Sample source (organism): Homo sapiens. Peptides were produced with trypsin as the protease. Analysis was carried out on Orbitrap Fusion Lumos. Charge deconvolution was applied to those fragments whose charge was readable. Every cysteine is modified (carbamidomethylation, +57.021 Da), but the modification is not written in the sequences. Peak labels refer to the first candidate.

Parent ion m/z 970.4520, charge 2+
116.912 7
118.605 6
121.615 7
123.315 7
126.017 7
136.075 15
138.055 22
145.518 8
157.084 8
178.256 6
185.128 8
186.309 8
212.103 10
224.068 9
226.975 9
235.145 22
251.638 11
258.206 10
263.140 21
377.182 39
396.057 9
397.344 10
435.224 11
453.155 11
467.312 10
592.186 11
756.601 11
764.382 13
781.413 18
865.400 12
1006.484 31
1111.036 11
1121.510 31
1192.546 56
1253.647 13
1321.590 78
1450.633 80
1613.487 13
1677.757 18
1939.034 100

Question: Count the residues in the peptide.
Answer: A total of 16 residues.

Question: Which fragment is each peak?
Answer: {"y1": 185.13, "y3": 435.22, "y6": 764.38, "y8": 1006.48, "y9": 1121.51, "y10": 1192.55, "y11": 1321.59, "y12": 1450.63, "y14": 1677.76, "b2": 263.14, "b3": 377.18, "a2": 235.15, "immonium Y": 136.08}

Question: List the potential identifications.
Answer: YVNLEEADNQTLDSYR(+10.01)
Confidence: 99%

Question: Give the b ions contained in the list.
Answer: b2 and b3.

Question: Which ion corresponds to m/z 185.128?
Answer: You are looking at y1 at m/z 185.128, which corresponds to the last residue (R), charge 1+.

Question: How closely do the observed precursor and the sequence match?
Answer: That is an error of +3.1 ppm, since the calculated m/z is 970.4490.